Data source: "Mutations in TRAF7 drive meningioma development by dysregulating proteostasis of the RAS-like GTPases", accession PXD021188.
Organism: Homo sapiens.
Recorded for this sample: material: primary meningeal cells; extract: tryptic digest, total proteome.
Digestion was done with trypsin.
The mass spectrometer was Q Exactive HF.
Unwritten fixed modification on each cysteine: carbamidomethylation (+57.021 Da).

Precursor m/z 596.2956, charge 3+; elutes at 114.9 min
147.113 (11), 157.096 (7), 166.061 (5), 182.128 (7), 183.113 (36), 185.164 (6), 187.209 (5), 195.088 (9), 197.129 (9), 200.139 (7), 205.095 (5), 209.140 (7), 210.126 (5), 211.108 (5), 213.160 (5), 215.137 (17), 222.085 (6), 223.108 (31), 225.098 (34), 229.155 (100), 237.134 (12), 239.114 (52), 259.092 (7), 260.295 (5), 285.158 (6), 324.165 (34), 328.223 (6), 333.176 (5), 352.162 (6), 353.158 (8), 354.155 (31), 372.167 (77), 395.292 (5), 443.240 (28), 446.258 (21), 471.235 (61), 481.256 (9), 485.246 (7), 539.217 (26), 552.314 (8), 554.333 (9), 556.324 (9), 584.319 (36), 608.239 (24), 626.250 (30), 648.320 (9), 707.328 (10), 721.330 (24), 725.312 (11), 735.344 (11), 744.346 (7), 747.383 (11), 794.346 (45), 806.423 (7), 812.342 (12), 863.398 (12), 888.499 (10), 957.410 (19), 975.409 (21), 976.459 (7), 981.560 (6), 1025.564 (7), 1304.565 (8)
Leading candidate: THNGESVSYLFSHVPL (almost certain, 99%)
Mods: none; Molecular formula: C81H119N21O25; Error: -2.0 ppm; Explained intensity: 56%; Cleavages seen: 10 of 15; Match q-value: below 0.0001; Measured neutral mass: 1785.865 Da; Residues the ladder does not order: T1-H2, G4-E5, L10-F11, S12-H13, P15-L16
Peaks accounted for: y2 at 229.155, b2 at 239.114, int SHV at 324.165, y3 at 328.223, b3 at 353.158, b7-H2O(2+) at 354.155, int FSH at 372.167, int FSHV at 471.235, int LFSH at 485.246, b5 at 539.217, y5 at 552.314, b6-H2O at 608.239, b6 at 626.250, b13-H2O(2+) at 721.330, b7 at 725.312, b8-H2O at 794.346, b8 at 812.342, b9-H2O at 957.410, b9 at 975.409, b12-H2O at 1304.565